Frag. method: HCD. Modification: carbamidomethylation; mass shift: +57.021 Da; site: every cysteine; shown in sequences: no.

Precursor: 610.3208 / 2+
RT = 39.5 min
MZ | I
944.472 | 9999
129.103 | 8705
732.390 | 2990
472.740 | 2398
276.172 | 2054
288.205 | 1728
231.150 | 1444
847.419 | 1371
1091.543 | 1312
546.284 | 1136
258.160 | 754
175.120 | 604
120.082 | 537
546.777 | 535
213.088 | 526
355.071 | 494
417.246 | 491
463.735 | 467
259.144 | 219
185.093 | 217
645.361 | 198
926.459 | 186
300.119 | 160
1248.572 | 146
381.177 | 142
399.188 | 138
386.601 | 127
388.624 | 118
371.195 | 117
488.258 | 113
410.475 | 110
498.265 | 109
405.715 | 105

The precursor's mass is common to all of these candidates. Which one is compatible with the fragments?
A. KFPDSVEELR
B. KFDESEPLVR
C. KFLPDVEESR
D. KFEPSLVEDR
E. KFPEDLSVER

It's A: KFPDSVEELR. Matches (b and y ions) = 10 for A, 5 for B, 5 for C, 5 for D and 6 for E.

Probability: 0.99
Fragment matches: 175.120 (y1+), 288.205 (y2+), 417.246 (y3+), 645.361 (y5+), 732.390 (y6+), 847.419 (y7+), 944.472 (y8+), 472.740 (y8++), 1091.543 (y9+), 276.172 (b2+), 926.459 (y8-H2O+), 463.735 (y8-H2O++), 258.160 (b2-H2O+), 259.144 (b2-NH3+), 185.093 (int(PD-CO)), 213.088 (int(PD)), 300.119 (int(PDS)), 399.188 (int(PDSV)), 120.082 (imm(F))